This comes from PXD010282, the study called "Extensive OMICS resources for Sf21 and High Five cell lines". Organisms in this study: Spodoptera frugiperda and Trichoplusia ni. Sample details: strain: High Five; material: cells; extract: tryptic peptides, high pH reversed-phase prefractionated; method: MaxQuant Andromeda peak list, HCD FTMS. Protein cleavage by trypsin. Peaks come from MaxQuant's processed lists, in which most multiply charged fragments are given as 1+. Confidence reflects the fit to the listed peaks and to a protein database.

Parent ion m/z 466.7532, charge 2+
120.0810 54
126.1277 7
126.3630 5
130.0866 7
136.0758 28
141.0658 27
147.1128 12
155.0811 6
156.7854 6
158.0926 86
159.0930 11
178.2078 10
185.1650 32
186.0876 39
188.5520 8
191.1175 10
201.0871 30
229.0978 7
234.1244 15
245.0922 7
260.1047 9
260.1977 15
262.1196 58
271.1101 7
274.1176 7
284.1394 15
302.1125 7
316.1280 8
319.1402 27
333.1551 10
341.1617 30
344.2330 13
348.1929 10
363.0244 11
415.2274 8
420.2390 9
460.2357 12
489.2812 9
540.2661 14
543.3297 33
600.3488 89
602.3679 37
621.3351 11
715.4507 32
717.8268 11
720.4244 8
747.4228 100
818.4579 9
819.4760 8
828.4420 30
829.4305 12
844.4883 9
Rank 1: NAFGPWLK (prob. 0.99)
Mods: none | Chemical formula: C46H65N11O10 | Calculated monoisotopic mass: 931.4916 Da | Explained intensity: 49% | Measured neutral mass: 931.492 Da
Marked peaks:
m/z 147.1128: y1
m/z 260.1977: y2
m/z 543.3297: y4
m/z 600.3488: y5
m/z 747.4228: y6
m/z 818.4579: y7
m/z 186.0876: b2
m/z 333.1551: b3
m/z 130.0866: y1-NH3
m/z 316.1280: b3-NH3
m/z 158.0926: a2
m/z 155.0811: int. GP
m/z 284.1394: int. PW
m/z 341.1617: int. GPW
m/z 120.0810: Imm-F
m/z 159.0930: Imm-W